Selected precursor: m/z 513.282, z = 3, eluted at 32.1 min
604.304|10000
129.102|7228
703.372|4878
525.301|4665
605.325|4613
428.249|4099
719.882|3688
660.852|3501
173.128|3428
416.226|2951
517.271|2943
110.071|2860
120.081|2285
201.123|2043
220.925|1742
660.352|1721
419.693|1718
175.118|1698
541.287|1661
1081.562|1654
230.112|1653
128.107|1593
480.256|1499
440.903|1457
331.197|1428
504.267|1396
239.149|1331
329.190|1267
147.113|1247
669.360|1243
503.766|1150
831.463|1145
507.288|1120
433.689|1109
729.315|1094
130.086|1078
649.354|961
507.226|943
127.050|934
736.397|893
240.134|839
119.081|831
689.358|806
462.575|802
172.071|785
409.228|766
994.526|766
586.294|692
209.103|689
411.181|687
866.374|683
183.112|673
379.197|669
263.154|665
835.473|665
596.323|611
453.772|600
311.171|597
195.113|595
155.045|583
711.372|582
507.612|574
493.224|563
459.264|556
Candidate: VTQKSYKVSTSGPR
Confidence in the match: near certain, 99%
Mods: none; Intensity explained: 55%; Cleavages seen: 11 of 13; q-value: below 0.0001; Protein: Keratin, type II cytoskeletal 8 (KRT8, P05787); Location: 5-18; Species: Homo sapiens; Neutral mass: 1536.824 Da; Order not shown by the fragments: Q3-K4, G12-P13
What each peak is: [(173.13, "a_2"), (175.12, "y_1"), (183.11, "b_2-H2O"), (201.12, "b_2"), (230.11, "int(TQ)"), (311.17, "b_3-H2O"), (329.19, "y_3"), (379.20, "int(KSY)"), (409.23, "b_7-H2O^2+"), (416.23, "y_4"), (459.26, "b_8-NH3^2+"), (480.26, "y_13^3+"), (507.29, "int(KSYK)"), (507.61, "prec-NH3^3+"), (517.27, "y_5"), (541.29, "y_10^2+"), (586.29, "y_6-H2O"), (596.32, "b_11-H2O^2+"), (604.30, "y_6"), (605.33, "b_11^2+"), (660.35, "y_12-H2O^2+"), (660.85, "y_12-NH3^2+"), (669.36, "y_12^2+"), (689.36, "b_6-H2O"), (703.37, "y_7"), (711.37, "y_13-NH3^2+"), (719.88, "y_13^2+"), (831.46, "y_8"), (835.47, "b_7"), (994.53, "y_9"), (1081.56, "y_10")]
Looks chimeric with: GNQDKDAHFPPPSK (3+), giving y_1 147.11, b_2 172.07, y_3 331.20, y_4 428.25, y_5 525.30, b_7 729.32, b_8 866.37

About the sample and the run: Species listed for the study: Homo sapiens and Mus musculus. Peptides were generated by digestion with trypsin. Acquisition was done on Q Exactive.